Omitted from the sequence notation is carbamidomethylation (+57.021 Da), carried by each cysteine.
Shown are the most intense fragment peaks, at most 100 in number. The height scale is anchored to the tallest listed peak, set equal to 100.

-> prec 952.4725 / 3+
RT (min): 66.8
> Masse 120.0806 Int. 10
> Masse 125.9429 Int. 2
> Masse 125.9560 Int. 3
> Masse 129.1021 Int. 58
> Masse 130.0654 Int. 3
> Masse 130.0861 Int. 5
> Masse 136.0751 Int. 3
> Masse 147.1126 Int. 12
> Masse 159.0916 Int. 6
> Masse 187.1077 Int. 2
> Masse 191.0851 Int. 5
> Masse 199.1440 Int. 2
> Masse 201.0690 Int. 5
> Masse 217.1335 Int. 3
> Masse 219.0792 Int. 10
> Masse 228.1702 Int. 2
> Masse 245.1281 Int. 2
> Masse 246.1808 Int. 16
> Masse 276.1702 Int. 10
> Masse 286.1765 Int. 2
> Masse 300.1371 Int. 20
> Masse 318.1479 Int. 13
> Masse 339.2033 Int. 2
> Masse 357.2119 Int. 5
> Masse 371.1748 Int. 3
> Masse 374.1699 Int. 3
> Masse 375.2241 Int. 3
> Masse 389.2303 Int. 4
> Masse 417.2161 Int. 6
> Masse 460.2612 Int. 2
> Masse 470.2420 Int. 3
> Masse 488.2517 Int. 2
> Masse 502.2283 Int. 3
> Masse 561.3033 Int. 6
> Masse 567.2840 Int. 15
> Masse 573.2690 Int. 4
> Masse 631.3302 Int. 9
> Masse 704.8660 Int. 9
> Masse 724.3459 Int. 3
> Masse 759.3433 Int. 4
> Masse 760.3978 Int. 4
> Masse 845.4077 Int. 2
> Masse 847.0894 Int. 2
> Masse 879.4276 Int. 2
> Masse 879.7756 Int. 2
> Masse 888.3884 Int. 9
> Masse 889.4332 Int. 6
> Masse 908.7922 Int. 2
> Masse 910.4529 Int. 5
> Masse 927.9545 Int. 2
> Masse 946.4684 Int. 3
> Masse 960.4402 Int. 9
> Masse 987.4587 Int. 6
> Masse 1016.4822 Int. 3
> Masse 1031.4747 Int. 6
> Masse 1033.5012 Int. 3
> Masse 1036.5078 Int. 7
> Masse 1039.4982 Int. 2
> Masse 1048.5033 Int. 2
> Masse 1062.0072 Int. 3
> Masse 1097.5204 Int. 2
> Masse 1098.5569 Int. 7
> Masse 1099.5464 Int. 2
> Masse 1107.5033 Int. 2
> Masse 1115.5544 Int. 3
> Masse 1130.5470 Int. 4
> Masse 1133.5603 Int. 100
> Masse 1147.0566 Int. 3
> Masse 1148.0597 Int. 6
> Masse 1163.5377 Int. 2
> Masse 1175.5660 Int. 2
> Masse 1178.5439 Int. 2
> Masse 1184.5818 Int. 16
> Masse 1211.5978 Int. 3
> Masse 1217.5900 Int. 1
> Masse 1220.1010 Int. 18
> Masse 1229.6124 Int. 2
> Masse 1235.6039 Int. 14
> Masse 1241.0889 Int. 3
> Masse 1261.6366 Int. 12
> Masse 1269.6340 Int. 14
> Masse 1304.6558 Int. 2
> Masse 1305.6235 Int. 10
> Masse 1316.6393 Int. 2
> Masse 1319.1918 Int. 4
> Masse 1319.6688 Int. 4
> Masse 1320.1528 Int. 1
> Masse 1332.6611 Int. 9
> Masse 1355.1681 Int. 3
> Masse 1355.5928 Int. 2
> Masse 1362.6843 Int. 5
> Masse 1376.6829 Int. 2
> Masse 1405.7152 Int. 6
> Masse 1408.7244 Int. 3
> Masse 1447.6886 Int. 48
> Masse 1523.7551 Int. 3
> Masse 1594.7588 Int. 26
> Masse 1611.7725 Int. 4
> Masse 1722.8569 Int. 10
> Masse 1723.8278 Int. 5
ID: MSVVAPVREEYADFKPFEQAWEVK
Match confidence: 0.99
PTMs: none
Chemical formula: C132H195N31O38S
Theoretical neutral mass: 2854.4000 Da
Precursor mass error: -1.5 ppm
Explained intensity: 80%
Cleavages seen: 17 of 23
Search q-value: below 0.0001
Protein's organism: Mus musculus
Residues whose order the peaks leave open: P6-E10, Y11-A12, Q19-A20
Annotated peaks:
y9+ 1133.56
y1-H2O+ 129.10
b13+ 1447.69
b14+ 1594.76
b3-H2O+ 300.14
y20++ 1220.10
y19++ 1184.58
y2+ 246.18
y9++ 567.28
y21++ 1269.63
b3+ 318.15
y1+ 147.11
F immonium 120.08
b22++ 1305.62
int FK 276.17
b2+ 219.08
b15+ 1722.86
b12+ 1332.66
y11++ 704.87
y10++ 631.33
y8+ 1036.51
b10+ 1098.56
y7+ 889.43
b20++ 1148.06
b4+ 417.22
y4+ 561.30
W immonium 159.09
b2-H2O+ 201.07
y23++ 1362.68
y3-H2O+ 357.21
y1-NH3+ 130.09
a2+ 191.09
b16++ 910.45
int PFEQAW 759.34
y6+ 760.40
int PFEQA 573.27
y11+ 1408.72
int PFEQ 502.23
Y immonium 136.08
y20-NH3++ 1211.60
int PF-CO 217.13
b21++ 1241.09
int PFE 374.17
y3+ 375.22
y9-H2O+ 1115.55
p-H2O+++ 946.47
b13++ 724.35
y12+ 1523.76
b5-H2O+ 470.24
int SVV 286.18
b5+ 488.25
y23+++ 908.79
y14++ 879.43
b18++ 1048.50
y19-H2O++ 1175.57
int PF 245.13
b18-H2O++ 1039.50
a5+ 460.26
y2-H2O+ 228.17
int SV 187.11
int VV 199.14
y22+++ 879.78

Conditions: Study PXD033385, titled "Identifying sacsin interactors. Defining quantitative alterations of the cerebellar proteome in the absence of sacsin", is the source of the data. The study covers Homo sapiens and Mus musculus. The sample: strain: C57BL/6; material: cerebellum; genotype: wild type; extract: whole tissue lysate (8 M urea); method: Orbitrap Exploris 480. Digestion was done with trypsin. How were the ions fragmented? By HCD.